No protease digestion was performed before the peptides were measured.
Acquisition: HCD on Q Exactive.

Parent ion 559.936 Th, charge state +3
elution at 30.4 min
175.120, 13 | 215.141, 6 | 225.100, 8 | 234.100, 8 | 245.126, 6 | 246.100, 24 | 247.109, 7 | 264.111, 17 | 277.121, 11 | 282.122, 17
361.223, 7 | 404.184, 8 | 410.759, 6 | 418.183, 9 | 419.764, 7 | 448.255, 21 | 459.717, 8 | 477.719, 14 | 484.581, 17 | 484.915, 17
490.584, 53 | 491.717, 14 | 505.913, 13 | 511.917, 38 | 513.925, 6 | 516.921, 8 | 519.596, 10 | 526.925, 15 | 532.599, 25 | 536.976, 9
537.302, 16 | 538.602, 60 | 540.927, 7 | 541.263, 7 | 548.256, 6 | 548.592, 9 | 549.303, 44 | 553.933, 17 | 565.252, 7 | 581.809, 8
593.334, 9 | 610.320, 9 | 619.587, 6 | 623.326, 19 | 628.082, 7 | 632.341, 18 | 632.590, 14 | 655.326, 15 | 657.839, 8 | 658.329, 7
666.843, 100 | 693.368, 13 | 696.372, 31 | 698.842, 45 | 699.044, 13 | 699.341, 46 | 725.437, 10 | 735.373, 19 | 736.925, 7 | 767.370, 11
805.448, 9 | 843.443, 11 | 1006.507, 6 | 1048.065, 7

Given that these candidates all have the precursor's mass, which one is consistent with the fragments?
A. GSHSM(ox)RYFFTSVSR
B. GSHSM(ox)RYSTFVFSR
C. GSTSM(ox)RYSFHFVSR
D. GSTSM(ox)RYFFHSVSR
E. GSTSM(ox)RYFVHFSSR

Which one? A, GSHSM(ox)RYFFTSVSR. b and y ions with a match: 15 for A, 9 for B, 3 for C, 4 for D and 2 for E.

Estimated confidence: very strong, 99%
Peak identities:
175.120: y1
245.126: y2-NH3
264.111: b3-H2O
282.122: b3
361.223: y3
418.183: b7²⁺
448.255: y4
491.717: b8²⁺
511.917: y12³⁺
538.602: precursor-CH4SO³⁺
540.927: y13³⁺
541.263: y13³⁺ M+1
549.303: y5
553.933: precursor-H2O³⁺
565.252: b9²⁺
581.809: y9²⁺
623.326: y10-CH4SO²⁺
655.326: y10²⁺
666.843: y11-CH4SO²⁺
696.372: y6
698.842: y11²⁺
699.341: y11²⁺ M+1
735.373: y12-CH4SO²⁺
767.370: y12²⁺
843.443: y7
1006.507: y8